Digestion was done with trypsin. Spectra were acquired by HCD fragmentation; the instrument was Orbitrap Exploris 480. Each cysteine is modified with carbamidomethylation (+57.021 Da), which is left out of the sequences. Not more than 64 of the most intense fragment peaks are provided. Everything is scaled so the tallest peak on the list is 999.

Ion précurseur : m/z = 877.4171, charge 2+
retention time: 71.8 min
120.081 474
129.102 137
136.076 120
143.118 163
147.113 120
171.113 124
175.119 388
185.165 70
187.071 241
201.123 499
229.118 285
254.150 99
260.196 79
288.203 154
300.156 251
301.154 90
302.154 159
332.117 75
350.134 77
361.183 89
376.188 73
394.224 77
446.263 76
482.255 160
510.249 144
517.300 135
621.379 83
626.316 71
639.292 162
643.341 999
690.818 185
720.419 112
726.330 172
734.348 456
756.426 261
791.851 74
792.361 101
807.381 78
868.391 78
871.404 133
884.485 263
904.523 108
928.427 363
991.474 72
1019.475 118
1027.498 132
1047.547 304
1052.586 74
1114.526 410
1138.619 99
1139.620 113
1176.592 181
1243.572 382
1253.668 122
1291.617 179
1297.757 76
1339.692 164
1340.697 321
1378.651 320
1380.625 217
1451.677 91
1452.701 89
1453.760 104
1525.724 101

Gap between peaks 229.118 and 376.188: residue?
The gap is 147.070, which matches phenylalanine (F), residue mass 147.068.

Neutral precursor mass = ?
First m/z − 1.00728, then × 2: 1752.820 Da.

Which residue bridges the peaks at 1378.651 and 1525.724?
Subtraction gives 147.073, which matches the residue mass of phenylalanine (F) (147.068).

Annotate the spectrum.
175.119 is y1, 288.203 is y2, 643.341 is y5, 756.426 is y6, 884.485 is y7, 1047.547 is y8, 1176.592 is y9, 1291.617 is y10, 1378.651 is y11, 1525.724 is y12, 229.118 is b2, 376.188 is b3, 626.316 is y5-NH3, 201.123 is a2, 350.134 is int FSN(deam), 120.081 is immonium F, 136.076 is immonium Y

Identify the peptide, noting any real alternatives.
DIFSN(deam)EYQIPEELR, confident

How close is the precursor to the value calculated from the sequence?
-0.6 ppm, based on a calculated m/z of 877.4176.